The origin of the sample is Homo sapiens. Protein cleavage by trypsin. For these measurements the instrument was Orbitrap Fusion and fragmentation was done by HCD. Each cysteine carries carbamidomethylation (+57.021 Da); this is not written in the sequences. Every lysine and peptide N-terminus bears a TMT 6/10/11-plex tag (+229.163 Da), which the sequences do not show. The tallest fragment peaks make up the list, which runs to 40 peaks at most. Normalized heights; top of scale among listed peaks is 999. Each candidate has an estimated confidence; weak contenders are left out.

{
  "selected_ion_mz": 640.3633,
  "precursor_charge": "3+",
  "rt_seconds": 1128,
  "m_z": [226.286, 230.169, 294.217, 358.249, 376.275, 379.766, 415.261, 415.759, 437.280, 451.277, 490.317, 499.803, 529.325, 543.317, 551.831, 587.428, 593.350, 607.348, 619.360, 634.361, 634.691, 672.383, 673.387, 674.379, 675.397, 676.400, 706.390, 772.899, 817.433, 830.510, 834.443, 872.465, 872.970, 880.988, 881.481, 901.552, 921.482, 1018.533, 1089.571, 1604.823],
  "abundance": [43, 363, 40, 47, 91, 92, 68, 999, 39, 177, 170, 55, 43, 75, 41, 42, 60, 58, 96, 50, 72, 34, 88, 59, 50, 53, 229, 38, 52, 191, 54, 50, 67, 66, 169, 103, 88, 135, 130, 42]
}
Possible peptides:
#1 KQDAPSQSENK (prob. 99%)
Modifications: only the fixed ones; Molecular formula: C73[13C]12H142N19[15N]3O27; Calculated mass: 1918.0728 Da; Intensity explained: 74%; Cleavages seen: 10 of 10; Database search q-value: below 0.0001; Species: Homo sapiens; Precursor neutral mass: 1918.068 Da
Peak assignments:
| m/z | ion |
|---|---|
| 230.169 | cleaved tag |
| 294.217 | b(1)++ |
| 358.249 | b(2)++ |
| 376.275 | y(1) |
| 415.759 | b(3)++ |
| 451.277 | b(4)++ |
| 490.317 | y(2) |
| 499.803 | b(5)++ |
| 543.317 | b(6)++ |
| 587.428 | b(1) |
| 607.348 | b(7)++ |
| 619.360 | y(3) |
| 634.361 | p-H2O+++ |
| 634.691 | p-NH3+++ |
| 706.390 | y(4) |
| 830.510 | b(3) |
| 834.443 | y(5) |
| 901.552 | b(4) |
| 921.482 | y(6) |
| 1018.533 | y(7) |
| 1089.571 | y(8) |